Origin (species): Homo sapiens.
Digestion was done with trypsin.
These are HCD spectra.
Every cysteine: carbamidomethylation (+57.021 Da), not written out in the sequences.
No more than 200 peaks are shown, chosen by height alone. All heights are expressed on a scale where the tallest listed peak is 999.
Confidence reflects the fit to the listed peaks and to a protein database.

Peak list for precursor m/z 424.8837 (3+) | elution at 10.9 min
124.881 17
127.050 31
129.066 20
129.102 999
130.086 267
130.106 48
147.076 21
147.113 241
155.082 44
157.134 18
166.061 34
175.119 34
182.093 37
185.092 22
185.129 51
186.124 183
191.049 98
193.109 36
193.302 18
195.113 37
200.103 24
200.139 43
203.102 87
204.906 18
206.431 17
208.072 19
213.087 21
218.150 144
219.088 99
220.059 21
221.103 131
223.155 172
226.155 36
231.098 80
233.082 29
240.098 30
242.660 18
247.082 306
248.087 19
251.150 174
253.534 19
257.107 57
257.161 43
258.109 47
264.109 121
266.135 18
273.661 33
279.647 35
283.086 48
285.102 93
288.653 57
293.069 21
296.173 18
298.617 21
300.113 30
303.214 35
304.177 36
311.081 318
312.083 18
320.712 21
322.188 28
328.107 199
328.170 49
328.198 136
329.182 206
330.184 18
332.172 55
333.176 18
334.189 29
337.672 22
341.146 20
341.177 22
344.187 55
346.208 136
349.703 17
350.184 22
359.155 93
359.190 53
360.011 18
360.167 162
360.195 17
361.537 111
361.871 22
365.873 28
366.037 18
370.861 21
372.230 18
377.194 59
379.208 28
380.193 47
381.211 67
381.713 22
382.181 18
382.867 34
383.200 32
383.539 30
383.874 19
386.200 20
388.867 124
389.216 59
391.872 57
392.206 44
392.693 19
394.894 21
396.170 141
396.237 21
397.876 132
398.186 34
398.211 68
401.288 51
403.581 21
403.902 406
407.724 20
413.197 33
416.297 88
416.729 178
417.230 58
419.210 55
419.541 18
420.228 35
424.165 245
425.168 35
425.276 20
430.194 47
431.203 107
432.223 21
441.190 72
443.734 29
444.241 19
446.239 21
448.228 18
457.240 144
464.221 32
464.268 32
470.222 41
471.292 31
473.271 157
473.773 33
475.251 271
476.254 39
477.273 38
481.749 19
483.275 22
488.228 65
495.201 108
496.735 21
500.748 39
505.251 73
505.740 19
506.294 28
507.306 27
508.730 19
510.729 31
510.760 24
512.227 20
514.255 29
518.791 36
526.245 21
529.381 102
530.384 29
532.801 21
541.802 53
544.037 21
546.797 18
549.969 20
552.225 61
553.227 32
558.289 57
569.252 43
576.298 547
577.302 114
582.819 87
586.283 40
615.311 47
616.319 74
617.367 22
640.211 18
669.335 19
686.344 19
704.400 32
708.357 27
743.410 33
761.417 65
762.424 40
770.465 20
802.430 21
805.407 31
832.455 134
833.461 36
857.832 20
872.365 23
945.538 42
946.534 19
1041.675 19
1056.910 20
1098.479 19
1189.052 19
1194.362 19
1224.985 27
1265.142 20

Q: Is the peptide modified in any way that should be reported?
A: Modified: yes (carbamylation on the N-terminus and oxidation on M1).

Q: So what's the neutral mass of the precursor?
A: M = (m/z − 1.00728) × 3 = 1271.629 Da.

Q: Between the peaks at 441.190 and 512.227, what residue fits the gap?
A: Measured gap 71.037 versus residue mass 71.037: a match to alanine (A).

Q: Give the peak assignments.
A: y1-H2O (129.10); y1-NH3 (130.09); y1-H2O iso1 (130.11); y1 (147.11); b1 (191.05); y2-H2O (200.14); y2 (218.15); int(AGK) (257.16); b2-CH4SO (264.11); y5-H2O++ (279.65); y5++ (288.65); a2 (300.11); int(HLA) (322.19); b2 (328.11); y3-H2O (328.20); y3-NH3 (329.18); y3-NH3 iso1 (330.18); int(TEQ-H2O) (341.15); y6-NH3++ (344.19); y3 (346.21); int(TEQ) (359.16); int(KTE) (359.19); int(KTE) iso1 (360.20); y10+++ (361.54); y10+++ iso1 (361.87); b3-CH4SO (377.19); int(HLAG) (379.21); y7++ (381.21); y7++ iso1 (381.71); y8-H2O++ (407.72); a3 (413.20); y8++ (416.73); y8++ iso1 (417.23); prec-NH3+++ (419.21); prec-NH3+++ iso1 (419.54); int(TEQA) (430.19); b3 (441.19); b4-CH4SO (448.23); y4-H2O (457.24); b8++ (464.22); y9-H2O++ (464.27); y9++ (473.27); y9++ iso1 (473.77); y4 (475.25); y4 iso1 (476.25); b5-CH4SO (505.25); b4 (512.23); y10-H2O++ (532.80); y10++ (541.80); y5-H2O (558.29); b5 (569.25); y5 (576.30); y5 iso1 (577.30); y6 (704.40); y7-H2O (743.41); y7 (761.42); y7 iso1 (762.42); y8 (832.46); y8 iso1 (833.46); y9 (945.54); y9 iso1 (946.53)

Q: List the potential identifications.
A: [Carbamyl]-M[Oxidation]HLAGKTEQAK
Conf.: very strong, 99%